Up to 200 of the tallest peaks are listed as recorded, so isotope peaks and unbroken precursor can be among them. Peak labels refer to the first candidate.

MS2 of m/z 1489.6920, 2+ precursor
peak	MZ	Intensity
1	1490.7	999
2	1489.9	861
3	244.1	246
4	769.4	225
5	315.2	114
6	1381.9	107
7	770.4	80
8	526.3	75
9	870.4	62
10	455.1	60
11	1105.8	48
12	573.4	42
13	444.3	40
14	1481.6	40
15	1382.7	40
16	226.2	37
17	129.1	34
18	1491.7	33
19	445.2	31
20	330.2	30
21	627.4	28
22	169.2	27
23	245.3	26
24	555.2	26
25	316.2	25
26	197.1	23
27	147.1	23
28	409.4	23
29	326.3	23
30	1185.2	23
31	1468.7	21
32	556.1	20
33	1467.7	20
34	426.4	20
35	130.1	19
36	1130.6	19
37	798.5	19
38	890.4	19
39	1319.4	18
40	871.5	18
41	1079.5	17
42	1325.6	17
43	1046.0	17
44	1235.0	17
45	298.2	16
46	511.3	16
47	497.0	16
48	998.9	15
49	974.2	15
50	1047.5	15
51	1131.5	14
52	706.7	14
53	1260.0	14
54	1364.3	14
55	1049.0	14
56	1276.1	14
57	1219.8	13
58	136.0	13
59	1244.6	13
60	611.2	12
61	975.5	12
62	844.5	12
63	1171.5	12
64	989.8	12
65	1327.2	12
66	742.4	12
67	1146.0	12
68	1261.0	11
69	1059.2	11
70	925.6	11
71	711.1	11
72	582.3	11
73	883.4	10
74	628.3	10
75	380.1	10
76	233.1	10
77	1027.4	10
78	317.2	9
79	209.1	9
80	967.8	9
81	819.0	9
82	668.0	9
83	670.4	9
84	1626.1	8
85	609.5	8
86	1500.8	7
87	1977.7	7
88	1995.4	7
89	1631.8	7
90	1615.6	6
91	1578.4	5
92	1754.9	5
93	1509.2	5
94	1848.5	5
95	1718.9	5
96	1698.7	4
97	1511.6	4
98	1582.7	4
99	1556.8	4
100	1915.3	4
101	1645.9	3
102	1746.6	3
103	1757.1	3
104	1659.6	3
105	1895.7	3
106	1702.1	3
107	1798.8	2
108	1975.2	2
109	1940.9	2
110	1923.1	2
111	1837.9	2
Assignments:
ion	m/z
y2	244.1
y7	769.4
y3	315.2
y24++	1381.9
y7 isotope	770.4
y8	870.4
b19++	1105.8
y5	573.4
y4	444.3
p-NH3++	1481.6
y2-H2O	226.2
y1-H2O	129.1
y5-H2O	555.2
y1	147.1
y21++	1185.2
y10	1130.6
y8 isotope	871.5
y3-NH3	298.2
b4	511.3
y10 isotope	1131.5
imm Y	136.0
a5	582.3
b3	380.1
Interpretation: TDYMVGSYGPRAEEYEFLTPVEEAPK
ID confidence: 99%
Mods: none
Molecular formula: C134H196N30O45S
Calculated monoisotopic mass: 2977.3692 Da
Backbone bonds with an ion: 12 of 25
Taxon: Homo sapiens
Stretches of unproven order: T1-D2, G6-E16, F17-L18, P20-V21

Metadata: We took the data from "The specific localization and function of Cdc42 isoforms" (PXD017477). The material is from Homo sapiens. The sample: strain: HEK; material: cell lysate; extract: GFP-Trap immunoprecipitation, on-bead trypsin/LysC digest; time: 2 days after transfection. Cleavage enzyme: trypsin. Which instrument and fragmentation? Orbitrap Fusion and HCD. Low-resolution MS/MS; allow 0.5 m/z on fragment masses.